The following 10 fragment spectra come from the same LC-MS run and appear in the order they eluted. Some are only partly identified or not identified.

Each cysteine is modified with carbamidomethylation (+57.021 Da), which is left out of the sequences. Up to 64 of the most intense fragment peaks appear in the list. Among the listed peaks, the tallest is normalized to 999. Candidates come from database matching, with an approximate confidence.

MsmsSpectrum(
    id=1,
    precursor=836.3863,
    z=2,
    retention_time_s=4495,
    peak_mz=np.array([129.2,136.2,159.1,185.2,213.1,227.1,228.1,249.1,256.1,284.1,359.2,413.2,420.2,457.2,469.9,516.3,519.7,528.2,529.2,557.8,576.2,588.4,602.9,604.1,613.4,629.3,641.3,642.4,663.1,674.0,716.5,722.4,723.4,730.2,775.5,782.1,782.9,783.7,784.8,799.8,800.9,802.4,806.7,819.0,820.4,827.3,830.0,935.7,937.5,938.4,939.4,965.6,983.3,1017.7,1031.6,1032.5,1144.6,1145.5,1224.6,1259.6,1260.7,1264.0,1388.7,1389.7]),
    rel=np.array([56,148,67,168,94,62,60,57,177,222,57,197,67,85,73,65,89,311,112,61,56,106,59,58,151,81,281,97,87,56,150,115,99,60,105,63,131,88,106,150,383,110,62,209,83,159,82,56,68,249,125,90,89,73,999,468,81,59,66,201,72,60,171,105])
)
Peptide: PWEDLPSQDTGSPSR
Confidence: 0.85
Close rivals: n/a
Fragment ions: 159.1 is imm W, 256.1 is a2+, 284.1 is b2+, 359.2 is y3+, 413.2 is b3+, 516.3 is y10++, 528.2 is b4+, 529.2 is b4+ 13C, 613.4 is a5+, 641.3 is b5+, 642.4 is b5+ 13C, 827.3 is precursor-H2O++, 1031.6 is y10+, 1032.5 is y10+ 13C, 1144.6 is y11+, 1145.5 is y11+ 13C, 1259.6 is y12+, 1260.7 is y12+ 13C, 1388.7 is y13+, 1389.7 is y13+ 13C

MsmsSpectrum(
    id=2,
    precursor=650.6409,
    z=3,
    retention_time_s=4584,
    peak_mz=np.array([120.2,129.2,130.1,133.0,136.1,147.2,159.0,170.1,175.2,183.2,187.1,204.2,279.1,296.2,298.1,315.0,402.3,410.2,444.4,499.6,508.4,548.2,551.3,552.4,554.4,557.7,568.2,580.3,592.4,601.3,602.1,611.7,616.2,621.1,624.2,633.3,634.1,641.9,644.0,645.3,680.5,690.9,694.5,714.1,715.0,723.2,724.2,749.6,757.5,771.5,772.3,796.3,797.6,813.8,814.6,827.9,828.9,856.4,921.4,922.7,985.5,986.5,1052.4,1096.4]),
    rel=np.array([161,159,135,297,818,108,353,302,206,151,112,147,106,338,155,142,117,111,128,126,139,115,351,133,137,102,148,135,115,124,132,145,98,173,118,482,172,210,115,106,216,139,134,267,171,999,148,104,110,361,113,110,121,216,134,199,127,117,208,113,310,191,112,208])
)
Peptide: KPDVSHGEM(+15.99)VSGFGPIYN
Confidence: 0.95
Close rivals: n/a
Fragment ions: 120.2 is imm F, 133.0 is y1+, 136.1 is imm Y, 279.1 is y2-NH3+, 296.2 is y2+, 499.6 is b9++, 592.4 is b11++, 621.1 is b12++, 694.5 is b13++, 723.2 is b14++, 771.5 is b15++, 827.9 is b16++, 1096.4 is b10+

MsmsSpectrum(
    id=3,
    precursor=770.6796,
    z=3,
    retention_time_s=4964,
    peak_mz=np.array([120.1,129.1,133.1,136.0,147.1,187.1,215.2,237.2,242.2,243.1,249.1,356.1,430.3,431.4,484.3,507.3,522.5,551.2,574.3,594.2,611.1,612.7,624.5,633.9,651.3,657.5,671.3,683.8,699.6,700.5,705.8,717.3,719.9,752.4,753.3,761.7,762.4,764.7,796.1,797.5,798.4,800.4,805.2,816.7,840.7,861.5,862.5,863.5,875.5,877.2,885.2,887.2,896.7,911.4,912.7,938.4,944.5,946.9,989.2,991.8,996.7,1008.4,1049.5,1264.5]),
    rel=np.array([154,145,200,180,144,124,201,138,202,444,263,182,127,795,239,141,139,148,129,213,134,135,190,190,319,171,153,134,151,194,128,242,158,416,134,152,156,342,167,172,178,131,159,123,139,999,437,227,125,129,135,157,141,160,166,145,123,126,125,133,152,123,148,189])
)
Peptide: LELQGCEVNGCSTPLGM(+15.99)ENGK picked at isotope +1
Confidence: 0.95
Close rivals: n/a
Fragment ions: 129.1 is y1-H2O+, 147.1 is y1+, 187.1 is y2-NH3+, 215.2 is a2+, 243.1 is b2+, 356.1 is b3+, 430.3 is y4-NH3+, 431.4 is y8++, 484.3 is b4+, 551.2 is b10++, 594.2 is y5+, 633.9 is y12++, 651.3 is y6+, 805.2 is y15++, 861.5 is y8+, 862.5 is y8+ 13C, 885.2 is y16++, 911.4 is b8-H2O+, 944.5 is y9-H2O+, 996.7 is b18++, 1049.5 is y10+

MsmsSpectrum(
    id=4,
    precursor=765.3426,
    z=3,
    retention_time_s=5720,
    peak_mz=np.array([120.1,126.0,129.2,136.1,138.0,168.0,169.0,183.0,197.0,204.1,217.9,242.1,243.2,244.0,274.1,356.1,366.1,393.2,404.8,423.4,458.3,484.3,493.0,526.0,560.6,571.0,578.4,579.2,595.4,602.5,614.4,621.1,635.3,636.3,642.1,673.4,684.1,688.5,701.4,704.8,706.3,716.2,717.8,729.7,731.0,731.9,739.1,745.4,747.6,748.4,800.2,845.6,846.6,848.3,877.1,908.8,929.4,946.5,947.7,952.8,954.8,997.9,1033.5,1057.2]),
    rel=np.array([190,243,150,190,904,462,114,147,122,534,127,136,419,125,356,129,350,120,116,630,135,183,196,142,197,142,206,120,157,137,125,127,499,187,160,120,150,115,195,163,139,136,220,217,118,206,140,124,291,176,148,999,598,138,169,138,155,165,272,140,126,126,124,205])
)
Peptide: LELQGCEVN(+0.98)GCSTPLGMENGK
Confidence: 0.95
Close rivals: n/a
Fragment ions: 129.2 is y1-H2O+, 204.1 is y2+, 243.2 is b2+, 423.4 is y8++, 484.3 is b4+, 578.4 is y5+, 635.3 is y6+, 636.3 is y6+ 13C, 673.4 is a6+, 701.4 is b6+, 748.4 is y7+, 845.6 is y8+, 846.6 is y8+ 13C, 946.5 is y9+, 1033.5 is y10+

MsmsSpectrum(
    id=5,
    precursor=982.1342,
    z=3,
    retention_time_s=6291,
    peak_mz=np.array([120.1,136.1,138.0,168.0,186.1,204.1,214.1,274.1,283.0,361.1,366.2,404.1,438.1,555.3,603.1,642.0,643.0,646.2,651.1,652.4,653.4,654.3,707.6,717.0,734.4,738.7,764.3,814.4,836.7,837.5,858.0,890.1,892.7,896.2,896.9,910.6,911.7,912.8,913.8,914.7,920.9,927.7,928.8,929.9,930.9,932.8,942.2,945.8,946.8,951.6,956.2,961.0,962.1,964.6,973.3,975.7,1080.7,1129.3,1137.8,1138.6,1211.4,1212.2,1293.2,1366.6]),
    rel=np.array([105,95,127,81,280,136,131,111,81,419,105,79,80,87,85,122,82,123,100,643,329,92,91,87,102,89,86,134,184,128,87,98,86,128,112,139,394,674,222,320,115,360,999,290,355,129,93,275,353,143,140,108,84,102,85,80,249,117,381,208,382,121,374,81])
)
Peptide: NVM(+15.99)YFN(+0.98)GNSDASTIKENQFDPPIVAR
Confidence: 0.45
Close rivals: NVM(+15.99)YFNGN(+0.98)SDASTIKENQFDPPIVAR [0.30]; NVM(+15.99)YFNGNSDASTIKEN(+0.98)QFDPPIVAR [0.05]
The doubt is over which residue is modified.
Fragment ions, assuming the first: 120.1 is imm F, 136.1 is imm Y, 186.1 is a2+, 214.1 is b2+, 361.1 is b3+, 555.3 is y5+, 652.4 is y6+, 653.4 is y6+ 13C, 707.6 is y12++, 764.3 is y13++, 814.4 is y14++, 858.0 is y15++, 914.7 is y8+, 1137.8 is y21++, 1211.4 is y22++, 1366.6 is y24++

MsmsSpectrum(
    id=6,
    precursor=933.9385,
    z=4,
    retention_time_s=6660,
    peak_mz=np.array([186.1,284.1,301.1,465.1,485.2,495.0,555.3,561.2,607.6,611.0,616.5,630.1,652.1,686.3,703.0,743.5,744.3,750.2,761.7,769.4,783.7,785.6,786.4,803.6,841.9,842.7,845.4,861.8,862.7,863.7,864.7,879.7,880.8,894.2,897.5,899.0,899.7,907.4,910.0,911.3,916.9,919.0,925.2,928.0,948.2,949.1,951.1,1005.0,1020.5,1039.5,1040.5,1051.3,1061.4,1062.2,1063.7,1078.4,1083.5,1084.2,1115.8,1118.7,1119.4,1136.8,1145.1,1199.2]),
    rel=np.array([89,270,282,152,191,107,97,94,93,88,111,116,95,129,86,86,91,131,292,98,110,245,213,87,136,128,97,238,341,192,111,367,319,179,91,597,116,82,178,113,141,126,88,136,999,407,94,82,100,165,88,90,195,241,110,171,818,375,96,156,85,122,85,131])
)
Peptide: WNPSPPACEPNSCIN(+0.98)LPDIPHASWETYPRPTK
Confidence: 0.55
Close rivals: WNPSPPACEPN(+0.98)SCINLPDIPHASWETYPRPTK [0.10]; WNPSPPACEPNSCINLPDIPHASWETYPRPTK picked at isotope +1 [0.10]
Fragment ions, assuming the first: 284.1 is b2-NH3+, 301.1 is b2+, 485.2 is b4+, 785.6 is y13++, 862.7 is y7+, 863.7 is y7+ 13C, 899.0 is y23+++, 899.7 is y15++, 948.2 is y16++, 1005.0 is y17++, 1039.5 is b9+, 1040.5 is b9+ 13C, 1062.2 is y18++, 1083.5 is y28+++, 1118.7 is y19++, 1119.4 is b10-NH3+, 1145.1 is y30+++

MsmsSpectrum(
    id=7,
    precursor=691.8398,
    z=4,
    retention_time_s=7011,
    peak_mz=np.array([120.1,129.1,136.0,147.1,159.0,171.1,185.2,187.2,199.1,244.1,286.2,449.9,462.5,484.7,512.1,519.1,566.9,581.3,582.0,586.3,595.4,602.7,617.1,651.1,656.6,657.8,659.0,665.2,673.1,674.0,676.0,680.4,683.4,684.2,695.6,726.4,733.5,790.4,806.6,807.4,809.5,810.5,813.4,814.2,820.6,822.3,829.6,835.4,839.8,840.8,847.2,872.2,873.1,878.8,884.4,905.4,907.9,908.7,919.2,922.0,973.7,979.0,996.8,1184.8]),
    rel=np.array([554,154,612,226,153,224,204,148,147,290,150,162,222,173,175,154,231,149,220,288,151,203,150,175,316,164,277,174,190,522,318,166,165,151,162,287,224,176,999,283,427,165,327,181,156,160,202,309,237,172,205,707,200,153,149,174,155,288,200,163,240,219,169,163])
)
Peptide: QMGTKYMLVISNVNM(+15.99)NDAGIYSLSV
Confidence: 0.25
Close rivals: n/a
Fragment ions: 136.0 is imm Y, 187.2 is y2-H2O+, 733.5 is b13++, 790.4 is b14++, 809.5 is y8+, 810.5 is y8+ 13C, 822.3 is b7-H2O+

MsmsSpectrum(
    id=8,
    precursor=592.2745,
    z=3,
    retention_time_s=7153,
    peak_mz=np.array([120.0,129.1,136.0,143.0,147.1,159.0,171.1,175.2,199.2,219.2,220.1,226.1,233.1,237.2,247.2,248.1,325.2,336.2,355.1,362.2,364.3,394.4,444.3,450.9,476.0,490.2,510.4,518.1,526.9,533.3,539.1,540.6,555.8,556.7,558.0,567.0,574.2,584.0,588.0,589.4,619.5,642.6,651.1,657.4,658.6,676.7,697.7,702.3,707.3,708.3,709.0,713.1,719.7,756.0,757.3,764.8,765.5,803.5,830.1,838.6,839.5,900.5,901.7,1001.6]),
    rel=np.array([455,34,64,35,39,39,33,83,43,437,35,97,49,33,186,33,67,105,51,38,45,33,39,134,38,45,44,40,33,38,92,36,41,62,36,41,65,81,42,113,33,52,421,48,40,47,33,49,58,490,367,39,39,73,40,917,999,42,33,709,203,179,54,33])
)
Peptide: HN(+0.98)PTGTVLFM(+15.99)GQVMEP
Confidence: 0.45
Close rivals: HN(+0.98)PTGTVLFMGQVM(+15.99)EP [0.30]
The doubt is over which residue is modified.
Fragment ions, assuming the first: 120.0 is imm F, 226.1 is b4++, 450.9 is b4+, 490.2 is b5-H2O+, 651.1 is b12++, 708.3 is b7+

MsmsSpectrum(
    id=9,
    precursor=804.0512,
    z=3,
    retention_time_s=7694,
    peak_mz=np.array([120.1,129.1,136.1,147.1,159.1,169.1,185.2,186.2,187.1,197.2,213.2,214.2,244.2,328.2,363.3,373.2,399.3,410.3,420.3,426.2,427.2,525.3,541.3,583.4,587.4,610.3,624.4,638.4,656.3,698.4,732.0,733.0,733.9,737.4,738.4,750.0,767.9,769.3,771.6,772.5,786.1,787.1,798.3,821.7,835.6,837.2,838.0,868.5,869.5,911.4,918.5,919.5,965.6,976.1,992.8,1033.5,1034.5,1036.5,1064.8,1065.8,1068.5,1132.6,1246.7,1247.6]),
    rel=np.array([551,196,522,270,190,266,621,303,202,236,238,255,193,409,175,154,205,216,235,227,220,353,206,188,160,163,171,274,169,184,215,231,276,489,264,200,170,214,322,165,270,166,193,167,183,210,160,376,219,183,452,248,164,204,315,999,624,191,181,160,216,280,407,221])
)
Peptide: LVDFYVMPVVN(+0.98)VDGYDYSWK
Confidence: 0.85
Close rivals: LVDFYVMPVVNVDGYDYSWK picked at isotope +1 [0.05]
Either deamidation, or the instrument picked a heavier isotope.
Fragment ions, assuming the first: 120.1 is imm F, 129.1 is y1-H2O+, 136.1 is imm Y, 147.1 is y1+, 159.1 is imm W, 185.2 is a2+, 213.2 is b2+, 328.2 is b3+, 420.3 is y3+, 583.4 is y4+, 624.4 is y10++, 638.4 is b5+, 698.4 is y5+, 737.4 is b6+, 738.4 is b6+ 13C, 771.6 is y13++, 798.3 is precursor-H2O+++, 868.5 is b7+, 869.5 is b7+ 13C, 918.5 is y7+, 919.5 is y7+ 13C, 965.6 is b8+, 1033.5 is y8+, 1034.5 is y8+ 13C, 1132.6 is y9+ or b19++

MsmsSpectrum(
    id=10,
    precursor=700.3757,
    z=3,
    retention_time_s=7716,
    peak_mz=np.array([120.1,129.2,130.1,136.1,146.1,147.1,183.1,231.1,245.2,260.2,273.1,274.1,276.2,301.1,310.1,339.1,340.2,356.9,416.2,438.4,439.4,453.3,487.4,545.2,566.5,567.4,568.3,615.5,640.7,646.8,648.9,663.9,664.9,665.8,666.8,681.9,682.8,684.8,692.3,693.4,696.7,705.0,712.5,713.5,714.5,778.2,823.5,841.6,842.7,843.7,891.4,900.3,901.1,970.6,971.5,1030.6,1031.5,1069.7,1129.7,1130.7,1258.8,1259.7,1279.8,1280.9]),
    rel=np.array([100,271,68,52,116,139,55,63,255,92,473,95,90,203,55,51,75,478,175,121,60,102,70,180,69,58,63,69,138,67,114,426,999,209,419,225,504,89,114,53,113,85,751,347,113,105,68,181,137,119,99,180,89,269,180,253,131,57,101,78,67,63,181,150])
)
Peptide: no reliable match

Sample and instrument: Sample organism: Homo sapiens. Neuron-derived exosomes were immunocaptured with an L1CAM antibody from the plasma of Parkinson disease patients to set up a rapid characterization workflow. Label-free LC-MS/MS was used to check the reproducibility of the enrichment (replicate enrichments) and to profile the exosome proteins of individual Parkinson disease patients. Sample details: material: neuron-derived exosomes from blood plasma; clinical group: Parkinson disease; extract: L1CAM immunocapture, S-trap tryptic digest. Enzyme used for proteolysis: trypsin. MS2 spectra: HCD, acquired on Orbitrap Fusion. Fragments were measured at unit resolution, so match them within 0.5 m/z.